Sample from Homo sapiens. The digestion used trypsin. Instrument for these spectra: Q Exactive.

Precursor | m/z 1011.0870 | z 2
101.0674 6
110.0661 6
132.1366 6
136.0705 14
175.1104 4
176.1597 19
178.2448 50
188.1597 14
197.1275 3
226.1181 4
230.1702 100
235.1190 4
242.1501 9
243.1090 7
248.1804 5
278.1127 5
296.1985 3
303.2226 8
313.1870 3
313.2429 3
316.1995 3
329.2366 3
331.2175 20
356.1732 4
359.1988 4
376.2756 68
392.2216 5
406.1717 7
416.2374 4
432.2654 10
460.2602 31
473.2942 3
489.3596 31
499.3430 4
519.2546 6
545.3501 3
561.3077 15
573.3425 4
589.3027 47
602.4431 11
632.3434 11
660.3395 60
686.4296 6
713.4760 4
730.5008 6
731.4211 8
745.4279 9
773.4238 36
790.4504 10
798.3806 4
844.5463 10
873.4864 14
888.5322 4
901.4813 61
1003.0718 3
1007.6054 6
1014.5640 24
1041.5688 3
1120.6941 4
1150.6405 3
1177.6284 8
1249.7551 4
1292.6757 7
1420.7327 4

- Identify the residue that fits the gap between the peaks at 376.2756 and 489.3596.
  The difference is 113.0840, which corresponds to leucine or isoleucine (L/I), residue mass 113.0841.

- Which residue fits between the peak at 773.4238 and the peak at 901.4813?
  The match is glutamine (Q): gap 128.0575, residue mass 128.0586.

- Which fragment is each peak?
  230.1702 (cleaved tag), 242.1501 (internal LQ), 243.1090 (internal NQ), 278.1127 (internal YN), 303.2226 (a1), 313.1870 (internal ALQ), 331.2175 (b1), 376.2756 (y1), 406.1717 (internal YNQ), 432.2654 (a2), 460.2602 (b2), 489.3596 (y2), 519.2546 (internal QLYN), 561.3077 (a3), 589.3027 (b3), 602.4431 (y3), 632.3434 (a4), 660.3395 (b4), 713.4760 (y4-NH3), 730.5008 (y4), 745.4279 (a5), 773.4238 (b5), 844.5463 (y5), 873.4864 (a6), 901.4813 (b6), 1007.6054 (y6), 1014.5640 (b7), 1120.6941 (y7), 1177.6284 (b8)

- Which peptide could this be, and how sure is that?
  1. [TMT6plex]-TEEALQLYNQIIK[TMT6plex] (secure, 99%)

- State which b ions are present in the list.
  b1, b2, b3, b4, b5, b6, b7 and b8.

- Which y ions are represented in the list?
  y1, y2, y3, y4, y5, y6 and y7.